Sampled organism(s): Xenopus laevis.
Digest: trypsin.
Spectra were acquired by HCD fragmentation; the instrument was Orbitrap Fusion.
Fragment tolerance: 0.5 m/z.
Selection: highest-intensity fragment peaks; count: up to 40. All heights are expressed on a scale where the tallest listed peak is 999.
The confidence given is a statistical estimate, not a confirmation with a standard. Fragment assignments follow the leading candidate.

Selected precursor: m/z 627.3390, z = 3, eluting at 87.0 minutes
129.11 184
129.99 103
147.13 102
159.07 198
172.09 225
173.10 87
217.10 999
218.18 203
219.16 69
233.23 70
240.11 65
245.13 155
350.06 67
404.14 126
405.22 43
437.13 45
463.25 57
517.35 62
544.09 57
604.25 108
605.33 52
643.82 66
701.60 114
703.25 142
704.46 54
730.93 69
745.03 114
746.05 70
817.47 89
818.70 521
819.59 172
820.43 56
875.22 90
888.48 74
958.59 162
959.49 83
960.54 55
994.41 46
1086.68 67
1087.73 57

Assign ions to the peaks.
147.13 → y1+
218.18 → y2+
404.14 → y3+
517.35 → y4+
604.25 → y5+
958.59 → y9+
1086.68 → y10+
544.09 → y10++
643.82 → y12++
701.60 → y13++
745.03 → y14++
818.70 → y15++
875.22 → y16++
245.13 → b2+
240.11 → b4++
129.11 → y1-H2O+
217.10 → a2+
159.07 → W immonium
405.22 → y3+ isotope
605.33 → y5+ isotope
959.49 → y9+ isotope
1087.73 → y10+ isotope

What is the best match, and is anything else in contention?
MIFSDAEKAAIVSLWAK [99%]

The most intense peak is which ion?
The ion a2+ accounts for m/z 217.10: the first 2 residues (MI), charge 1+, minus CO.

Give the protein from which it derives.
Globin domain-containing protein (XELAEV_18045095mg, A0A974BZX8), residues 1 to 17.

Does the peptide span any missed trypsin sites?
1, on the C-terminal side of K8.

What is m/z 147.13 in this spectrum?
The ion observed at m/z 147.13 is y1+. It represents the last residue (K), charge 1+.